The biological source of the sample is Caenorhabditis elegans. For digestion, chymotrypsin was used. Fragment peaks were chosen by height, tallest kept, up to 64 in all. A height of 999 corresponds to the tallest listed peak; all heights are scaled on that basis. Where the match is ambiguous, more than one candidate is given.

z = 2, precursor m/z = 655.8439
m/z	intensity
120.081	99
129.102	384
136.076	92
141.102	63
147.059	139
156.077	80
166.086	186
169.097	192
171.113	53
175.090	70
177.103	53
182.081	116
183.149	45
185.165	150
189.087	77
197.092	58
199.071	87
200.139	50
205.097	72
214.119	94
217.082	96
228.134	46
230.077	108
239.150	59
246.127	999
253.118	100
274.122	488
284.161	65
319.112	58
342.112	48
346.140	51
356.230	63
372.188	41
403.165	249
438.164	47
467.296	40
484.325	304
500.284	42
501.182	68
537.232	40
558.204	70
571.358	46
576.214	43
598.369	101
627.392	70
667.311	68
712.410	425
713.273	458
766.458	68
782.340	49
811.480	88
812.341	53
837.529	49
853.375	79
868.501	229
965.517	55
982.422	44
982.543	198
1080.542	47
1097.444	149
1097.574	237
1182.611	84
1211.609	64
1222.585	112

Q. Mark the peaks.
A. y4 (484.325), y5 +N (598.369), y6 +N (712.410), y7 +V (811.480), y8 +G (868.501), y9 +N (982.543), y10 +D (1097.574), y11 +N (1211.609), b2 +VN (214.119), y4-NH3 (467.296), y9-NH3 (965.517), y10-NH3 (1080.542), b2-NH3 (197.092)

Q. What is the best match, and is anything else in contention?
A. VNDNGVNNPRVL, 99%

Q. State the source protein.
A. mRNA cap guanine-N(7) methyltransferase (tag-72, Q9XVS1), residues 48 to 59.

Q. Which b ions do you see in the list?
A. b2.

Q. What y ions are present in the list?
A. y4, y5, y6, y7, y8, y9, y10 and y11.

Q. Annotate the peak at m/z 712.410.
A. The peak at m/z 712.410 is y6: the last 6 residues (NNPRVL), charge 1+.